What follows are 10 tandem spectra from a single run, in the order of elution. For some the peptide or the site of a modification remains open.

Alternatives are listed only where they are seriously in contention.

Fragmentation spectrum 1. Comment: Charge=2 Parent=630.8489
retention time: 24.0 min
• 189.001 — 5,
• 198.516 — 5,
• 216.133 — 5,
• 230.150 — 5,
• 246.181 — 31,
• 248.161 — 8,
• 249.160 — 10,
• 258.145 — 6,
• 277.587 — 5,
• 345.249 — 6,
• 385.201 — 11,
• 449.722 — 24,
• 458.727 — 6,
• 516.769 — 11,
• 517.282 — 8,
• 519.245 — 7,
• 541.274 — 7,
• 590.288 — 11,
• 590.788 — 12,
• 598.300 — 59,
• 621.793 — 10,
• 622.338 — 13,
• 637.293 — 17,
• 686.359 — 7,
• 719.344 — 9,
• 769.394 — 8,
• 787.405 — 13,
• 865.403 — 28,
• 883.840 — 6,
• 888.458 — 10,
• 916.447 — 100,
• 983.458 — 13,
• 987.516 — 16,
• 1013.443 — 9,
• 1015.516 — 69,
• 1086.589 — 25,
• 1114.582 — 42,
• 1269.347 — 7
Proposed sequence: RNSIASGTEVVK
Confidence in the match: probable
Other candidates: none in contention
Elemental formula: C52H93N17O19; Monoisotopic mass: 1259.6834 Da
Peak labels: b9 916.447; b10 1015.516; b11 1114.582; y2 246.181; a11 1086.589; b9-18^2 449.722; a10 987.516; b8 787.405; p-17^2 622.338; b8-18^2 385.201; a9 888.458; b8-18 769.394; b7 686.359; y3 345.249; b9^2 458.727

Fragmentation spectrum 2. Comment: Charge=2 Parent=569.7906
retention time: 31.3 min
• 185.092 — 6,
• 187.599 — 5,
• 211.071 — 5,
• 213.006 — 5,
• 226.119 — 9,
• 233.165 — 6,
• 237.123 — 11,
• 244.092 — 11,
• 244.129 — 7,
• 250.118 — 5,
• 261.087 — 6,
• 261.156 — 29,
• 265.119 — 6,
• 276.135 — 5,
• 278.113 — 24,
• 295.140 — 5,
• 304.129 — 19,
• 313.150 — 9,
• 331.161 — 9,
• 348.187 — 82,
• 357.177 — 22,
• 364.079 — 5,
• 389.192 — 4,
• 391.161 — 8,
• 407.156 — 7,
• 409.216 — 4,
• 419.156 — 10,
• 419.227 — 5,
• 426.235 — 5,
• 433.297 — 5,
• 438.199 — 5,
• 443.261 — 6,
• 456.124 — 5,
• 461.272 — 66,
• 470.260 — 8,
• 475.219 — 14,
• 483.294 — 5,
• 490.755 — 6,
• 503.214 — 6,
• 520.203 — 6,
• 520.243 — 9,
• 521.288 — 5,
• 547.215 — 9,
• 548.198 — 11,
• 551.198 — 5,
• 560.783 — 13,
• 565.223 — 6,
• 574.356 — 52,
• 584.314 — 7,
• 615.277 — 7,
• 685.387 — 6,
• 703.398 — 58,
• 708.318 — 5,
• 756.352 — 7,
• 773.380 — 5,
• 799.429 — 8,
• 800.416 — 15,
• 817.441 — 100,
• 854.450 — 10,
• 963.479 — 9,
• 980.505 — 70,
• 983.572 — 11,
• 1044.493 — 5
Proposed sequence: GTYNELLSNK
Confidence in the match: secure
Other candidates: none in contention
Elemental formula: C49H79N13O18; Monoisotopic mass: 1137.5666 Da
Peak labels: y7 817.441; y3 348.187; y8 980.505; y4 461.272; y6 703.398; y5 574.356; y2 261.156; int(YN) 278.113; int(NEL) 357.177; b3-18 304.129; y7-17 800.416; p-18^2 560.783; int(NE) 244.092; int(TY-28) 237.123; b5-17 548.198; b4-17 419.156; y3-17 331.161; b5-18 547.215; int(YNEL) 520.243; y8-17 963.479; y7-18 799.429; int(NELL) 470.260; int(YNE) 407.156; y2-17 244.129; y8^2 490.755; b5 565.223; y4-18 443.261; y6-18 685.387; int(TY) 265.119; b7-18 773.380; int(YN-28) 250.118

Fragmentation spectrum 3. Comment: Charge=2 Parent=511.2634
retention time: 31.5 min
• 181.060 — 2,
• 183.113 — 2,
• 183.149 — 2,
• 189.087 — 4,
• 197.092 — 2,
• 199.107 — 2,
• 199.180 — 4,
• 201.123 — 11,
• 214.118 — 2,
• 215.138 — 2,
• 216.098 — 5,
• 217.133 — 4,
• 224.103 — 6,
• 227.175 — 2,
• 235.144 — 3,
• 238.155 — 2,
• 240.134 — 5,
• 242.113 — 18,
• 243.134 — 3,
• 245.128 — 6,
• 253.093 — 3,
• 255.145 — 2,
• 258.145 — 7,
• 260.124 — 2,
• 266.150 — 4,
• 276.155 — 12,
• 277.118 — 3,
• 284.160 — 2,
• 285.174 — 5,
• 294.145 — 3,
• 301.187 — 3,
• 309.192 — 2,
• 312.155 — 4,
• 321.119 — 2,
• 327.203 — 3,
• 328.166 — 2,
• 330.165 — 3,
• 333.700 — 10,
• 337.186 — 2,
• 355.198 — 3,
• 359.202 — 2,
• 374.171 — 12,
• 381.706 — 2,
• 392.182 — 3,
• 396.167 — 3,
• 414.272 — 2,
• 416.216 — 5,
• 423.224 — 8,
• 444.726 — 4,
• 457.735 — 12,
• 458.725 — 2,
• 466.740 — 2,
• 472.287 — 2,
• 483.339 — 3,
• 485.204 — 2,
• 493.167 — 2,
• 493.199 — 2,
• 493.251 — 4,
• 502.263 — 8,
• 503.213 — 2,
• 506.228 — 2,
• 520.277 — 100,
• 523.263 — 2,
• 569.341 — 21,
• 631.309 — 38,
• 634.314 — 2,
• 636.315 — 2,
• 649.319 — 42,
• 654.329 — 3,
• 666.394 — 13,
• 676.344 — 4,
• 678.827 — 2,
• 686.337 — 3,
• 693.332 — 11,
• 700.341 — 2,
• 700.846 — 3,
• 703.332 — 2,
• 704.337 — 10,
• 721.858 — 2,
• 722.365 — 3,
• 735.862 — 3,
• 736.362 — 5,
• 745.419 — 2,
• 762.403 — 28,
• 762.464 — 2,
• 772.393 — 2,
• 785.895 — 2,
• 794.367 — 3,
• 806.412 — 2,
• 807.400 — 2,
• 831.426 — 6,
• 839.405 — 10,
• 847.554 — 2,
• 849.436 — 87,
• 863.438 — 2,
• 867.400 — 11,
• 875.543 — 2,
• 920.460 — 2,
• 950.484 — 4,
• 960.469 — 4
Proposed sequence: ATSIEPFEK
Confidence in the match: secure
Other candidates: none in contention
Elemental formula: C46H72N10O16; Monoisotopic mass: 1020.5128 Da
Peak labels: y4 520.277; y7 849.436; y5 649.319; y5-18 631.309; y6 762.403; b3-18 242.113; int(EPF) 374.171; y2 276.155; int(SI) 201.123; p-18^2 502.263; y3 423.224; y2-18 258.145; int(PF) 245.128; y7-18 831.426; y7-18^2 416.216; int(TS) 189.087; int(PF-28) 217.133; y8 950.484; int(SIE-18) 312.155; int(SIE) 330.165; int(FE) 277.118; b4-18 355.198; int(IE) 243.134; int(SI-18) 183.113; b3 260.124; y8-18^2 466.740; y6^2 381.706; int(IE-28) 215.138; int(EPFE) 503.213
Another precursor seems to contribute: TGGLGDAFQR [z=2] - b3 216.098; y6 693.332; y7 806.412; y8 863.438; y9 920.460

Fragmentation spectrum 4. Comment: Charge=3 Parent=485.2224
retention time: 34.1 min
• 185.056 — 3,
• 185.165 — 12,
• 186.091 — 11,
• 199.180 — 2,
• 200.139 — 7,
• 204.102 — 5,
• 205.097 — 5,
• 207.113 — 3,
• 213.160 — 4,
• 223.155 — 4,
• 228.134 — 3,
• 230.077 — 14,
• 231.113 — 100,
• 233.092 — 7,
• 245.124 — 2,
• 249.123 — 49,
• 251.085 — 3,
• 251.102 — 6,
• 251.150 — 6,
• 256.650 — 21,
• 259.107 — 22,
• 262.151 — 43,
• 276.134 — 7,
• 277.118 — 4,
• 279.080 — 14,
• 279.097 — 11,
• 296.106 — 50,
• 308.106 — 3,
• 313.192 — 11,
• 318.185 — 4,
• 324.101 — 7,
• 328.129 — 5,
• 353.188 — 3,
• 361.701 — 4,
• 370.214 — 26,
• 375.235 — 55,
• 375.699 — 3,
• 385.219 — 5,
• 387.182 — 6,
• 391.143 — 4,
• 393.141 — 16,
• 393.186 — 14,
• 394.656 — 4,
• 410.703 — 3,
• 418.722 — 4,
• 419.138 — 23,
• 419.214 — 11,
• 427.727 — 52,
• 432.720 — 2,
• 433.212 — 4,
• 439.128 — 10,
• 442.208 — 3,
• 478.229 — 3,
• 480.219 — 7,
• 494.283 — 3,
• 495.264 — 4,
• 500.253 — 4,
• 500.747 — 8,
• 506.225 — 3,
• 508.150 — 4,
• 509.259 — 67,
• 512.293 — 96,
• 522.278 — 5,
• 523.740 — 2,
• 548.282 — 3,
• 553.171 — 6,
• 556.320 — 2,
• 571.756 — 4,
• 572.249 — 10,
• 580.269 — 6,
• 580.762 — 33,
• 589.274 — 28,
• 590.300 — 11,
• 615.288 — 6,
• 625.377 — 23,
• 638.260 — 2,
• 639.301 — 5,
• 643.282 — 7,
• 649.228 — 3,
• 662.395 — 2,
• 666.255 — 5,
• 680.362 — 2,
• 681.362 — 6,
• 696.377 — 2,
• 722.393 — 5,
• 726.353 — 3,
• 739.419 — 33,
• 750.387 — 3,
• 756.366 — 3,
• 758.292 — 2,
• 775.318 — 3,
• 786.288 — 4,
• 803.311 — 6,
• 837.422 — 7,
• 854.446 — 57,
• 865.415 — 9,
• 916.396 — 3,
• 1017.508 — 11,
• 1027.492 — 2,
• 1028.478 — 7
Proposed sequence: EFC[Carbamidomethyl]YDNLHISR
Confidence in the match: secure
Other candidates: none in contention
Elemental formula: C63H92N18O20S; Monoisotopic mass: 1452.6456 Da
Peak labels: y4 512.293; y8^2 509.259; y7 854.446; y3 375.235; y7^2 427.727; int(C[Carbamidomethyl]Y-28) 296.106; a2 249.123; y2 262.151; y9-17^2 580.762; y6 739.419; y9^2 589.274; y6^2 370.214; y5 625.377; b3-18 419.138; b2-18 259.107; y4^2 256.650; int(YDN) 393.141; int(DN) 230.077; y9^3 393.186; y7-17^2 419.214; int(YD) 279.097; y5^2 313.192; y8 1017.508; int(C[Carbamidomethyl]YD) 439.128; y8-17^2 500.747; y7-17 837.422; int(C[Carbamidomethyl]Y) 324.101; int(DNLH) 480.219; int(NL-28) 200.139; int(YD-28) 251.102; int(C[Carbamidomethyl]YDN) 553.171; y9-18^2 580.269; int(LH) 251.150; y6-17 722.393; y6-17^2 361.701; b2 277.118; int(LH-28) 223.155; y4-17 495.264; y8-18^2 500.253; y7-18^2 418.722; int(FC[Carbamidomethyl]) 308.106; int(YDNL) 506.225; int(NL) 228.134; y4-18 494.283; y10^3 442.208; y2-17 245.124

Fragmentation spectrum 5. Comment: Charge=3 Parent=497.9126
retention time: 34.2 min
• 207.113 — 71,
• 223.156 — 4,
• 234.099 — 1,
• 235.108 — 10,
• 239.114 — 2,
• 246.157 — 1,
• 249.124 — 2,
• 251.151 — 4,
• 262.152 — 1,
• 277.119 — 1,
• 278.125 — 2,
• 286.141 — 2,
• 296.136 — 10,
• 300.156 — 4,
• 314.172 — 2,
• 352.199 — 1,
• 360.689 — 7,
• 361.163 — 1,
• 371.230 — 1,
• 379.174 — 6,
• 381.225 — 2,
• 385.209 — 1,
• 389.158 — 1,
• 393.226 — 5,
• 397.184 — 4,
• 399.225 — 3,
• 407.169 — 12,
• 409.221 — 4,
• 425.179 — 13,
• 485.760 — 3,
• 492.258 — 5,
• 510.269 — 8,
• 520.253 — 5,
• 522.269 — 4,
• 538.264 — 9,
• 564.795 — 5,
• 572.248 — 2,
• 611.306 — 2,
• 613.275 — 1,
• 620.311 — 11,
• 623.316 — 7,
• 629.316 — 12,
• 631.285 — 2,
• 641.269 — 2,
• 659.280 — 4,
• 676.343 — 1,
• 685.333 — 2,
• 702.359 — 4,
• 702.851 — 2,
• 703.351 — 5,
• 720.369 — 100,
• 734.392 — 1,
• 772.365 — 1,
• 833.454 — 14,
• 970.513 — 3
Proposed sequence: SFEGTHIPTEFAR
Confidence in the match: secure
Other candidates: none in contention
Elemental formula: C67H98N18O21; Monoisotopic mass: 1490.7154 Da
Peak labels: y6 720.369; a2 207.113; y7 833.454; int(EGTH) 425.179; y11^2 629.316; y11-18^2 620.311; b2 235.108; int(GTH) 296.136; y5 623.316; y6^2 360.689; y3 393.226; y10^2 564.795; y6-18 702.359; y4 522.269; b6 659.280; int(HI) 251.151; int(HI-28) 223.156; int(GTHI) 409.221; y8^2 485.760; y8 970.513; b6-18 641.269; y12^2 702.851; a6 631.285; int(TH) 239.114; int(GTH-18) 278.125; int(FE-28) 249.124; int(FE) 277.119; b7 772.365; int(THI) 352.199; y2 246.157

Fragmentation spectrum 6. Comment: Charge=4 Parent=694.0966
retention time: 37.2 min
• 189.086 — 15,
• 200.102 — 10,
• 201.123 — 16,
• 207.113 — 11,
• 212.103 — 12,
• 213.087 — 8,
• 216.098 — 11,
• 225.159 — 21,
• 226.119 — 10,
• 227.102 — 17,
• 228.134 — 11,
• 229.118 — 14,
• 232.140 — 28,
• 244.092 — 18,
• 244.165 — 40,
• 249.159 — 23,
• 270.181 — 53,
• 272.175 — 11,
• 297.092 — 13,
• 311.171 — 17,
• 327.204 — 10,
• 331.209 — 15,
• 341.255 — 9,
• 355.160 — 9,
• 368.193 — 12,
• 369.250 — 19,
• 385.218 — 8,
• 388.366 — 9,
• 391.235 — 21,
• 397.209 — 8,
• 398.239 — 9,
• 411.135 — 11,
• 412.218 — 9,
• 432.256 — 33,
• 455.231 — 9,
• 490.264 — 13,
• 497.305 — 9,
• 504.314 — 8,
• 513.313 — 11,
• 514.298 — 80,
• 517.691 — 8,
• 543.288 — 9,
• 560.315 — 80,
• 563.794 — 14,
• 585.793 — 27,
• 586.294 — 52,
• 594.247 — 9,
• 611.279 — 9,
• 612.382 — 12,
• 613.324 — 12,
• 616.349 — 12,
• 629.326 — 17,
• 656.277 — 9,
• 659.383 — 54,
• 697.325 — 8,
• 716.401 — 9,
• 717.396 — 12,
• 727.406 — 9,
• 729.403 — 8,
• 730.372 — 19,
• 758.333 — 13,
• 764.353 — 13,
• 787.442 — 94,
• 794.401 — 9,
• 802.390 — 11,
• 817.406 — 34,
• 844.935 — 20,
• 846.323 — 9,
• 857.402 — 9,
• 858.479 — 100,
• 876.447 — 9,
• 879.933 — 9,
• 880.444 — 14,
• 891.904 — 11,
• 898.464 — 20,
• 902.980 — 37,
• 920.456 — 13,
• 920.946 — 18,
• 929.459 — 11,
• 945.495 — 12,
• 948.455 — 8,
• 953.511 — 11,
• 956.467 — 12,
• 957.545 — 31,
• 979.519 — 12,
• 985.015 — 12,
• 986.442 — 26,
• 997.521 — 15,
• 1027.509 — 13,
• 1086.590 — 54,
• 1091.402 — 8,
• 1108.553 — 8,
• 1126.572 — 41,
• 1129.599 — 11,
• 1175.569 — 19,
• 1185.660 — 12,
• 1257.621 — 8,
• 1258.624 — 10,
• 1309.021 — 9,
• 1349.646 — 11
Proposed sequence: NEKVDLDDGVTVRWETVSTDPAQAK
Confidence in the match: probable
Other candidates: none in contention
Elemental formula: C118H189N33O44; Monoisotopic mass: 2772.3566 Da
Peak labels: y5 514.298; y8 817.406; b9 986.442; y15^2 844.935; y9-18 898.464; y7 730.372; b2 244.092; b16-17^2 920.946; y6 629.326; y2-17 201.123; b16-18^2 920.456; int(PAQA) 368.193; b16^2 929.459; a2 216.098; b3-17 355.160
Another precursor seems to contribute: VAVVGAGNETVEVAQVQTVGR [z=3] - y2 232.140; b3 270.181; y3 331.209; b4 369.250; y4 432.256; b6 497.305; y5 560.315; y6 659.383; y7 787.442; y8 858.479; y9 957.545; y10 1086.590; b12 1126.572; y11 1185.660

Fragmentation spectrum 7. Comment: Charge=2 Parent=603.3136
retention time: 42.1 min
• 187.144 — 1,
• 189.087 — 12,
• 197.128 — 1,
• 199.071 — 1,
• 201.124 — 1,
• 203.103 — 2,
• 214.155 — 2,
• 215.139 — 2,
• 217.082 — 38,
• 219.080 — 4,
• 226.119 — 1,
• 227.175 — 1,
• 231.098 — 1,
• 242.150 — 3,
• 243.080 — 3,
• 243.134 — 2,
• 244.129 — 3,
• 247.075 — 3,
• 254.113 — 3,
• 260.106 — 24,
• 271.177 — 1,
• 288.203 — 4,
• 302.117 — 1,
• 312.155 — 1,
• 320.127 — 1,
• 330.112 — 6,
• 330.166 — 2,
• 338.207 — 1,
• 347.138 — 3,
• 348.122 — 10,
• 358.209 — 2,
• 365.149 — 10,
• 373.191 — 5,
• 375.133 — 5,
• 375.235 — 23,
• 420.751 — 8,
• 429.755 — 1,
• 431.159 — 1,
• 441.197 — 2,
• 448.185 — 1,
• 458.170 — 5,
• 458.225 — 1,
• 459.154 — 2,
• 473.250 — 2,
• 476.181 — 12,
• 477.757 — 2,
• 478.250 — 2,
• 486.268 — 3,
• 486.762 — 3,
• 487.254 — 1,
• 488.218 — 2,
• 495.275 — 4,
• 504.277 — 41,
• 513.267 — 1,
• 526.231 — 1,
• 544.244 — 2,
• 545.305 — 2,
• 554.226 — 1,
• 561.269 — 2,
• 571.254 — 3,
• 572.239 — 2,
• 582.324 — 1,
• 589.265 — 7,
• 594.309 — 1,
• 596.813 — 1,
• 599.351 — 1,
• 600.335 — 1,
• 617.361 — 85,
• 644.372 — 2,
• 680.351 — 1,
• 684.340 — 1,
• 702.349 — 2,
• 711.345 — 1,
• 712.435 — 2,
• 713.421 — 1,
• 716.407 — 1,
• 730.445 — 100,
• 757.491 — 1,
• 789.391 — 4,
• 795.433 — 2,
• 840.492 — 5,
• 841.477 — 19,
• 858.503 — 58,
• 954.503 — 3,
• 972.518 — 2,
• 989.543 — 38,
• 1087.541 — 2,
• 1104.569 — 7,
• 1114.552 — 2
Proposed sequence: TDMQLLESLR
Confidence in the match: secure
Other candidates: none in contention
Elemental formula: C50H88N14O18S; Monoisotopic mass: 1204.6122 Da
Peak labels: y6 730.445; y5 617.361; y7 858.503; y4 504.277; y8 989.543; b2 217.082; int(MQ) 260.106; y3 375.235; y7-17 841.477; a2 189.087; b4 476.181; b3 348.122; y7-18^2 420.751; b5 589.265; y9 1104.569; b3-18 330.112; y7-18 840.492; int(DMQ) 375.133; b4-18 458.170; int(MQL) 373.191; y8^2 495.275; int(DM-28) 219.080; y2 288.203; y4-18 486.268; y8-17^2 486.762; b5-18 571.254; int(DM) 247.075; int(QL) 242.150; int(LES) 330.166; y3-17 358.209; y8-17 972.518; int(DMQL) 488.218; y6-18 712.435; int(QL-28) 214.155; b5-17 572.239; int(LE-28) 215.139; b4-17 459.154; a5 561.269; y9-17 1087.541; b6 702.349; int(LE) 243.134; y4-17 487.254; int(SL) 201.124; int(LL) 227.175; a3 320.127; y7^2 429.755; y6-17 713.421; a4 448.185; p-18^2 594.309; y5-17 600.335; y5-18 599.351; b6-18 684.340; y2-17 271.177; b2-18 199.071; int(LES-18) 312.155

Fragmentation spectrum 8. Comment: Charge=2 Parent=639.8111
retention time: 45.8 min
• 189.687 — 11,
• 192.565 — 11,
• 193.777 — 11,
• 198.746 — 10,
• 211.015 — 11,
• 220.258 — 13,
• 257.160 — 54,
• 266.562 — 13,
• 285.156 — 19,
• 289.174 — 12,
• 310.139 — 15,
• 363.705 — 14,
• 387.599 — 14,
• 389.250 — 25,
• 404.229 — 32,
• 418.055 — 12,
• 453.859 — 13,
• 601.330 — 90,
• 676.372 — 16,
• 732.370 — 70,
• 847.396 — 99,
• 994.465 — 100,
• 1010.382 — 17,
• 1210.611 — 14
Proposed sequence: GGGLFDMPDLTR
Confidence in the match: probable
Other candidates: none in contention
Elemental formula: C55H87N15O18S; Monoisotopic mass: 1277.6074 Da
Peak labels: y8 994.465; y7 847.396; y5 601.330; y6 732.370; a4 257.160; y3 389.250; b4 285.156

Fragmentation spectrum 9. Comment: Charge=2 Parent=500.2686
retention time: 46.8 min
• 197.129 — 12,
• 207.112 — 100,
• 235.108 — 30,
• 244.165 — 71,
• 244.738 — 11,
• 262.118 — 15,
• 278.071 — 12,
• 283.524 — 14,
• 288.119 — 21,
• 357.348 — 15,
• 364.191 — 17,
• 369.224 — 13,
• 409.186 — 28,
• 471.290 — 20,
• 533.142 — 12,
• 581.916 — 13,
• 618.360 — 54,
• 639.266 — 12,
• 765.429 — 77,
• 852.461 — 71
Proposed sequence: FSFFNLPK
Confidence in the match: secure
Other candidates: none in contention
Elemental formula: C51H70N10O11; Monoisotopic mass: 998.5226 Da
Peak labels: a2 207.112; y6 765.429; y7 852.461; y2 244.165; y5 618.360; b2 235.108; int(FFN) 409.186; y4 471.290; int(FN) 262.118

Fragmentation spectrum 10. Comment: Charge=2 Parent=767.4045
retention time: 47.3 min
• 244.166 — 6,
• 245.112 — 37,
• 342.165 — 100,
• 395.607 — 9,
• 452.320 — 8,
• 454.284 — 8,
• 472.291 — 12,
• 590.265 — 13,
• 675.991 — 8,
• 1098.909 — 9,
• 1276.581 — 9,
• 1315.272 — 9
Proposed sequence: FSEMLIKPFVPPE
Confidence in the match: uncertain
Other candidates: none in contention
Peak labels: y3 342.165; y2 245.112; b5-18 590.265; int(KPFV) 472.291; int(LIKP) 452.320

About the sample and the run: The sample derives from Thermochaetoides thermophila. Conditions of this sample: material: purified mitochondrial complex I. Enzymatic digestion was performed using trypsin. Instrument = Orbitrap Fusion Lumos; fragmentation = HCD.